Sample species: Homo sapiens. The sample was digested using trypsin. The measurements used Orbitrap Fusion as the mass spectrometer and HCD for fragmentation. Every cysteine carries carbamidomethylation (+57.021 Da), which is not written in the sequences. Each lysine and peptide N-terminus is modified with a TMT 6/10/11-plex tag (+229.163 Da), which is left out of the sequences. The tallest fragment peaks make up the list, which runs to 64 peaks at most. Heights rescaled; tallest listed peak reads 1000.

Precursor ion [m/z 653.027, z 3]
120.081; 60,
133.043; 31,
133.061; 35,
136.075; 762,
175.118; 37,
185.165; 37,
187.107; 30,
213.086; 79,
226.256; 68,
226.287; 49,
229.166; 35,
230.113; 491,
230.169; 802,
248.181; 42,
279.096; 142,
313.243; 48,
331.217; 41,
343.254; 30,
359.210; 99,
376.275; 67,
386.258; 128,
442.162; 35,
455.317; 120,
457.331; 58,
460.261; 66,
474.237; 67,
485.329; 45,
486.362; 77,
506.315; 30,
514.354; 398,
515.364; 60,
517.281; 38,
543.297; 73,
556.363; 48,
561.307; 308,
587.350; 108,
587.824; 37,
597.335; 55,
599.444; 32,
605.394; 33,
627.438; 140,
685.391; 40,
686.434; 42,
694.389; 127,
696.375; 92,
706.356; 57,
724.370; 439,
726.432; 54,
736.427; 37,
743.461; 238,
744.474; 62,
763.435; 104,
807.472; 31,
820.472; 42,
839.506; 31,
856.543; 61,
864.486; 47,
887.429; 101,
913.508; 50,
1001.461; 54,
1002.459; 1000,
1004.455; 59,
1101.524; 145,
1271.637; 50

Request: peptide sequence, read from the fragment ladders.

Charge 3+ and m/z 653.027 put the neutral mass of the precursor at 1956.059 Da.

Take water plus a proton (19.018) as the start and read the y series from the C-terminus:
y1 133.061: +114.043 = N
y2 230.113: +97.052 = P
y4 686.434: +456.321 = a gap that could be K(+229.16) + V
y5 743.461: +57.027 = G
y6 856.543: +113.082 = L/I
Going from the last y ion to the whole peptide (MH+): 1100.52 = a gap (residues unknown)

Reading the b ions from the N-terminus, with a proton (1.007) as the start:
b1 359.210: +358.203 = E with the terminal +229.16
b2 460.261: +101.051 = T
b3 561.307: +101.046 = T
b4 724.370: +163.063 = Y
b5 887.429: +163.059 = Y
b6 1002.459: +115.030 = D
b7 1101.524: +99.065 = V
b9 1271.637: +170.113 = a gap that could be A + V, or G + L/I

Result: ETTYYDVLG[456.321]PN, incomplete where a mass is shown. I and L are not distinguished.

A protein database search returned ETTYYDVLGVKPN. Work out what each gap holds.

Gap 456.321 -> VK(tmt) (456.326)
Whole peptide: calculated 1956.061 Da, measured 1956.059.

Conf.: 0.99
Marked peaks:
| m/z | ion |
|---|---|
| 133.061 | y1 |
| 136.075 | imm(Y) |
| 213.086 | y2-NH3 |
| 230.113 | y2 |
| 230.169 | whole tag |
| 279.096 | internal YD |
| 331.217 | a1 |
| 359.210 | b1 |
| 442.162 | internal YYD |
| 455.317 | internal KP |
| 457.331 | internal VK |
| 460.261 | b2 |
| 514.354 | internal GVK |
| 543.297 | b3-H2O |
| 561.307 | b3 |
| 627.438 | internal LGVK |
| 686.434 | y4 |
| 696.375 | a4 |
| 706.356 | b4-H2O |
| 724.370 | b4 |
| 726.432 | y5-NH3 |
| 743.461 | y5 |
| 839.506 | y6-NH3 |
| 856.543 | y6 |
| 864.486 | b11(2+) |
| 887.429 | b5 |
| 1002.459 | b6 |
| 1101.524 | b7 |
| 1271.637 | b9 |